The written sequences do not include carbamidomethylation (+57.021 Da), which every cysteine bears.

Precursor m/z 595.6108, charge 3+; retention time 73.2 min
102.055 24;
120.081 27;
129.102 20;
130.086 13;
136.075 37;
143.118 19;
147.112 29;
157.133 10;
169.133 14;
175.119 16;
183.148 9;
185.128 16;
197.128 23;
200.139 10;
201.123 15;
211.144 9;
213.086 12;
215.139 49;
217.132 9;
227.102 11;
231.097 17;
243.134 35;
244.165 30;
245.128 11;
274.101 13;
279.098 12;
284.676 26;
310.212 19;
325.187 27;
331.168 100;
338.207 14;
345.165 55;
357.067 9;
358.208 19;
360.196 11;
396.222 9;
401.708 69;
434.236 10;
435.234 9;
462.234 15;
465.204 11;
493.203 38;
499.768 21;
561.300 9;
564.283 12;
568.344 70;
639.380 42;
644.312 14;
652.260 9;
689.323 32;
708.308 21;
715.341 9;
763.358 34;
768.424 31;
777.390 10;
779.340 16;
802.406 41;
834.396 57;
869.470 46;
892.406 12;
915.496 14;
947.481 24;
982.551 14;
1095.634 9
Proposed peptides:
#1 YDEPFINENAM[+15.9949]NAIK: strong, 90%
Precursor error: +1.0 ppm | Explained intensity: 12% | Precursor neutral mass: 1783.811 Da | Order taken from the database: Y1-D2, E3-F5, I6-E8, N9-I14
Peaks accounted for: 136.075 imm(Y), 147.112 y1, 120.081 imm(F), 102.055 imm(E), 129.102 y1-H2O, 130.086 y1-NH3, 279.098 b2, 777.390 y7, 652.260 b5
Likely co-fragmented peptide: ELIASDVWEK (2+), giving 243.134 b2, 462.234 y3, 561.300 y4, 763.358 y6, 834.396 y7, 947.481 y8

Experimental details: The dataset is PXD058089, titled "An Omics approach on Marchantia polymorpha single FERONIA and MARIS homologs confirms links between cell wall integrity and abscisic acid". Organism: Marchantia polymorpha. Conditions of this sample: run type: fraction series; material: thallus with rhizoids; pooled conditions: Tak-1, Tak-2, Mpfer-1, Mpmri-1; extract: strong cation exchange fractionation; fraction: SCX fraction 5. Peptides were generated by digestion with trypsin. Run on Q Exactive Plus, fragmented with HCD.